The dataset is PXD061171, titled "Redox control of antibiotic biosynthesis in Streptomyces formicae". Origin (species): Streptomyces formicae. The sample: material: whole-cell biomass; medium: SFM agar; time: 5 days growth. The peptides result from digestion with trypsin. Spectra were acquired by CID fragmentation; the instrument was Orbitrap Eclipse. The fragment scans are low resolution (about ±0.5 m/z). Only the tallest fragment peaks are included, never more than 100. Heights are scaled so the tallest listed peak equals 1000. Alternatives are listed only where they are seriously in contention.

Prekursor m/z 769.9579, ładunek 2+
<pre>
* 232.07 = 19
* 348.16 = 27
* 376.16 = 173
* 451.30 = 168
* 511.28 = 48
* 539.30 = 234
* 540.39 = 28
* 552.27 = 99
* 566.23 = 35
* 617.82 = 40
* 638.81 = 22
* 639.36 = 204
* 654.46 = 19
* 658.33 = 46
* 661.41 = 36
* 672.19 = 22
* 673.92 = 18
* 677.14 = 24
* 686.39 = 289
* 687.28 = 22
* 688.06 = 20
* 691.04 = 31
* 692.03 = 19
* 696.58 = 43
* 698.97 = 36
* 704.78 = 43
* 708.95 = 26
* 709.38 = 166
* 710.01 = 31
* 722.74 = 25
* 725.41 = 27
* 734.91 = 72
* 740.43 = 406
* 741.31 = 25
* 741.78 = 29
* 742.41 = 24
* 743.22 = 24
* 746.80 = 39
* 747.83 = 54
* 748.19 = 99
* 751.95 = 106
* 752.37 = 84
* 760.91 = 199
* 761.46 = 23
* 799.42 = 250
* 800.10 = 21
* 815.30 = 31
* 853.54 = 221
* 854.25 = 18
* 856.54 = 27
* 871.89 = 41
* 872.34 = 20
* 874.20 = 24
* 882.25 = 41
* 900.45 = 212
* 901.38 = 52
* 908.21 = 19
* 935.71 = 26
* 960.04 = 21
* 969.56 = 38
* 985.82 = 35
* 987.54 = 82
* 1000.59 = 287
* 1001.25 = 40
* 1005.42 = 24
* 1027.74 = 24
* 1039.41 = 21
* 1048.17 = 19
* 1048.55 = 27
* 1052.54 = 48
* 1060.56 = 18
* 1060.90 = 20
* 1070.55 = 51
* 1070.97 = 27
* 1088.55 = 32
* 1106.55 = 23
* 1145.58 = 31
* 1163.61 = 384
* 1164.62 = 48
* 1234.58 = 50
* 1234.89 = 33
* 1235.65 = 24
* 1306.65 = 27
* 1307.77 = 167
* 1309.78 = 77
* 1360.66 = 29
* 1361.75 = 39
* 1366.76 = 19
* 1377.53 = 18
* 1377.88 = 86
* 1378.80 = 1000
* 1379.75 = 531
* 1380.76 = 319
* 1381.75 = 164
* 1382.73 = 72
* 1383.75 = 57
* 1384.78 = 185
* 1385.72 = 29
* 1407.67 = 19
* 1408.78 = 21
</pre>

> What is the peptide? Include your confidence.
[TMTpro]-AYFLTSTK[TMTpro] [very strong, 99%]

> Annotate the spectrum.
348.16 a1; 376.16 b1; 451.30 y1; 511.28 a2; 539.30 b2; 540.39 b2 isotope; 552.27 y2; 639.36 y3; 658.33 a3; 686.39 b3; 687.28 b3 isotope; 740.43 y4; 741.31 y4 isotope; 760.91 p-H2O++; 799.42 b4; 853.54 y5; 900.45 b5; 901.38 b5 isotope; 969.56 b6-H2O; 987.54 b6; 1000.59 y6; 1070.55 b7-H2O; 1088.55 b7; 1145.58 y7-H2O; 1163.61 y7; 1164.62 y7 isotope

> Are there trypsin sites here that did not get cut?
Missed cleavages: none.

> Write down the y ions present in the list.
y1, y2, y3, y4, y5, y6 and y7.

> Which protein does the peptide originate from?
Secreted protein (KY5_2875c, A0A291Q8U2), residues 60 to 67.